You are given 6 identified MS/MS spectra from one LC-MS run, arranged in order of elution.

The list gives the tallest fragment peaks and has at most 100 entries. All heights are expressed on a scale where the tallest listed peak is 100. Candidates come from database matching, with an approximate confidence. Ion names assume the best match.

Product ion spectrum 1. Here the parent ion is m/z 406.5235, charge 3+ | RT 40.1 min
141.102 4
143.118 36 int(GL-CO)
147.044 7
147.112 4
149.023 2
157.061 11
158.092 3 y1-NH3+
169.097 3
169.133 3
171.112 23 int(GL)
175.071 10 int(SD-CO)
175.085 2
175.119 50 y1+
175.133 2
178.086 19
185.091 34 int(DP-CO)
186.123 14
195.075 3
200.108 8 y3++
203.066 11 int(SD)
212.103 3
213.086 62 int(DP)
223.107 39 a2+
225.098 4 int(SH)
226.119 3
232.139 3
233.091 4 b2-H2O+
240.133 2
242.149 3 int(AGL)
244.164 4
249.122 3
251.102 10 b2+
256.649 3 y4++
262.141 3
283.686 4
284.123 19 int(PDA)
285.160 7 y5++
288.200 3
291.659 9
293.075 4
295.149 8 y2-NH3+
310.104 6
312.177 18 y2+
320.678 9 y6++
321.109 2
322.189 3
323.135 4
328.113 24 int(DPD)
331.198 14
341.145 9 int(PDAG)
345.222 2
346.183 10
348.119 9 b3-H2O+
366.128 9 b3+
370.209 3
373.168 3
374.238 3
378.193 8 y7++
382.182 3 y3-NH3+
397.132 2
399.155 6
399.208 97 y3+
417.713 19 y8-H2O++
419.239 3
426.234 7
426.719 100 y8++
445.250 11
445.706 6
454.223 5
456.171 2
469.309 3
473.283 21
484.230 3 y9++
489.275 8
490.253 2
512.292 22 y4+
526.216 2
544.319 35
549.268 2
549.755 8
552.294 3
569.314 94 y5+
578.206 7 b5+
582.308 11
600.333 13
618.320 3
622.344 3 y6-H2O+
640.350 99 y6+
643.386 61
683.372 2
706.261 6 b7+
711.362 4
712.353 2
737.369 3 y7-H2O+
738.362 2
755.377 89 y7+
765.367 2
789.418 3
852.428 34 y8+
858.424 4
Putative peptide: YSDPDAGLSHR
Probability correct: 99%
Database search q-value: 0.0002

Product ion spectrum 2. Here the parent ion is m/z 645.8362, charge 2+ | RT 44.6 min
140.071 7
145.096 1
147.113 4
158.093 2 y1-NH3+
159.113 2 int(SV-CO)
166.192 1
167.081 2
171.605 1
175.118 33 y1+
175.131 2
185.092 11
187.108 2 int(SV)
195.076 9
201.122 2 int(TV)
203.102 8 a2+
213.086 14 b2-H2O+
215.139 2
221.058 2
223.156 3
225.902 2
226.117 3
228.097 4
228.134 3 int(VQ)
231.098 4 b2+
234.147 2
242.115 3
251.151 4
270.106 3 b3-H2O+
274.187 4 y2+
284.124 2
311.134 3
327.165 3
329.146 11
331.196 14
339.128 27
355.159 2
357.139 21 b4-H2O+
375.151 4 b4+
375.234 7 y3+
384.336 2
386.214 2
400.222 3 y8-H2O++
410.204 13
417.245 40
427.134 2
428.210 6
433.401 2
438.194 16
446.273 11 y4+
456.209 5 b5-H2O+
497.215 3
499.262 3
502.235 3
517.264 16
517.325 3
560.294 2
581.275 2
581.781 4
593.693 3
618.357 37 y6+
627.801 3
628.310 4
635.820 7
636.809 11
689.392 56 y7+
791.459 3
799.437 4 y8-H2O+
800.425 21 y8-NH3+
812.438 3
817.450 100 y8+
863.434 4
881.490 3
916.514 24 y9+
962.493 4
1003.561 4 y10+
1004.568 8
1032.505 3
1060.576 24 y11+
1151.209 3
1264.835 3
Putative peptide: ETGSVQATAATVR
Probability correct: 99%
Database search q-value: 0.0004

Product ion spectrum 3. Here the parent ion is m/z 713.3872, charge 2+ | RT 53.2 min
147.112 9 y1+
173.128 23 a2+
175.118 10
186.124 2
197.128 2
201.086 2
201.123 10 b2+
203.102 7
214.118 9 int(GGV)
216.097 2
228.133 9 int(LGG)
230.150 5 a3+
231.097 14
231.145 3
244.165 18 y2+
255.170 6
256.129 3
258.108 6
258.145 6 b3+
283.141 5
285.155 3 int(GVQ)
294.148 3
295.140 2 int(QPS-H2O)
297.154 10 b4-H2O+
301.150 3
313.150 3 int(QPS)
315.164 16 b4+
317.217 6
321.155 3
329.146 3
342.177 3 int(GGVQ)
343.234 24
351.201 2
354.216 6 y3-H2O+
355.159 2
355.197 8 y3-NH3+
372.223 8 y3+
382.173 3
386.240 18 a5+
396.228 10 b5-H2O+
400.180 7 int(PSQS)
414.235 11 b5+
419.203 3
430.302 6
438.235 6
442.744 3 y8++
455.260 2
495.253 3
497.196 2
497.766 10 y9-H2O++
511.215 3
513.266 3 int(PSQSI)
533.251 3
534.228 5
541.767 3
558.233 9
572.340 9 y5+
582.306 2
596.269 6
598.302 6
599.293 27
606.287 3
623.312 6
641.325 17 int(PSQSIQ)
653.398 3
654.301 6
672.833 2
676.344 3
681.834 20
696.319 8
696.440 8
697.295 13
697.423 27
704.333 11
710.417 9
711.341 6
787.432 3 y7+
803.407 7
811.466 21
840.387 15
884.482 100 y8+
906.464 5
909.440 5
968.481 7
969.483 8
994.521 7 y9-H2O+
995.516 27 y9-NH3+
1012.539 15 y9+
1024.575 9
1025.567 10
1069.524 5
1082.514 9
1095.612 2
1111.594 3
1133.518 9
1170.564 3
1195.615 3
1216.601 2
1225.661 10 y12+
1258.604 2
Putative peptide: SLGGVQPSQSIQPK
Probability correct: 99%
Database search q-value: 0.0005

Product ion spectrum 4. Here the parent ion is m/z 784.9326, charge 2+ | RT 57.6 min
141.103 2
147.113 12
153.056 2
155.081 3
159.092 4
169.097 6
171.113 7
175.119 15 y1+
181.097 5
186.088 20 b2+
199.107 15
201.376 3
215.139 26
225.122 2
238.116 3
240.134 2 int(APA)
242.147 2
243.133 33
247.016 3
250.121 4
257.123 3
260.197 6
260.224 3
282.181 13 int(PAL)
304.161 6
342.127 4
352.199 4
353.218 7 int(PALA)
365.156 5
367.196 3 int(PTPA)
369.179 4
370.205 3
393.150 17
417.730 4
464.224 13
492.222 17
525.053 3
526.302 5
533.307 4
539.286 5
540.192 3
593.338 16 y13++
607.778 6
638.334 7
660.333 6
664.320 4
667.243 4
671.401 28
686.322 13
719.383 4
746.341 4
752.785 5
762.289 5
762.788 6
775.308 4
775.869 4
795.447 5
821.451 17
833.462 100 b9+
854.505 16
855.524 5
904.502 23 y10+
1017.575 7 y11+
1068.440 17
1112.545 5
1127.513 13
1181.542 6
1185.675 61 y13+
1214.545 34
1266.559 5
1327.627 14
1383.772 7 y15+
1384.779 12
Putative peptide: GQPTPALAPGPAPAPAR
Probability correct: 90%
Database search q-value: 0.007

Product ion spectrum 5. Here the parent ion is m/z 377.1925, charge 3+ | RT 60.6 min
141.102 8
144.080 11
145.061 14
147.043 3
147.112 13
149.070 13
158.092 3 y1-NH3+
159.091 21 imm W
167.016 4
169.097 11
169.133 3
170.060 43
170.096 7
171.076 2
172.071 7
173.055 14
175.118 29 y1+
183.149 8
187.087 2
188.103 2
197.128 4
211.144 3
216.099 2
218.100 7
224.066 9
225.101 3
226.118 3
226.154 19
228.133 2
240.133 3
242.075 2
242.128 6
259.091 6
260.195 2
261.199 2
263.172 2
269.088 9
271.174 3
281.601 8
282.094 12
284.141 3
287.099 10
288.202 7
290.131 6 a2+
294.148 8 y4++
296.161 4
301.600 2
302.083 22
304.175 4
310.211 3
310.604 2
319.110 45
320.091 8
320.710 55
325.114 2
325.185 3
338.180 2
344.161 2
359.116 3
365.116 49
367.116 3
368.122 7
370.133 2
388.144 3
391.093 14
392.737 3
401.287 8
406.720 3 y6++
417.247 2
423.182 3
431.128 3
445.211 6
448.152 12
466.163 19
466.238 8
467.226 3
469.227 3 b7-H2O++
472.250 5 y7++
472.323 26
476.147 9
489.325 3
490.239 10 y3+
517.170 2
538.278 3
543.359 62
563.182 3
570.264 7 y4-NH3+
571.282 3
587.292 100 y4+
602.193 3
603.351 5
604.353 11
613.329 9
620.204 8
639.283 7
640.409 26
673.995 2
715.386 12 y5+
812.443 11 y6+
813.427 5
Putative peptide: WMPKPWER
Probability correct: 99%
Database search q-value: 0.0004

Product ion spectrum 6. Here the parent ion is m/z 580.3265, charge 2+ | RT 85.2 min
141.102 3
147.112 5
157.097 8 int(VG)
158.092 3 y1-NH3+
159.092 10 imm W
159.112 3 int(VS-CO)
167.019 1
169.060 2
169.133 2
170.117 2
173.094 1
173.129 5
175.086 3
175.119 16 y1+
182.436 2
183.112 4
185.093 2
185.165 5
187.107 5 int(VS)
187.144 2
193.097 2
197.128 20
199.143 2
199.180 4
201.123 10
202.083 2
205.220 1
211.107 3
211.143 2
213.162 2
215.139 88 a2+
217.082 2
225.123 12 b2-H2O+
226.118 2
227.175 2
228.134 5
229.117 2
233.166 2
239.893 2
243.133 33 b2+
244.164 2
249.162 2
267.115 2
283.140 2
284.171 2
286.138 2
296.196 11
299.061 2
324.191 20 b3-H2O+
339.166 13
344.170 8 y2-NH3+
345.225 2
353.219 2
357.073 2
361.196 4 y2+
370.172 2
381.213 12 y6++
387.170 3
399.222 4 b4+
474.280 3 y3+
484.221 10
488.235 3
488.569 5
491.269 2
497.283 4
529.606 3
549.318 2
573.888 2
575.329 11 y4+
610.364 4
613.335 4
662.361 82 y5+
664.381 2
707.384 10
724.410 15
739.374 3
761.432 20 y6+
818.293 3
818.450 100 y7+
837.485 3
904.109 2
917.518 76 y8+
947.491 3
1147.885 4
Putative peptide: EIVGVSTIWR
Probability correct: 99%
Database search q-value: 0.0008

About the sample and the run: The sample is from Rattus norvegicus. Recorded for this sample: material: beta cell line (insulinoma cells); extract: anti-FLAG co-immunoprecipitate, on-bead tryptic digest. Proteolytic enzyme: trypsin. MS2 spectra: HCD, acquired on Q Exactive.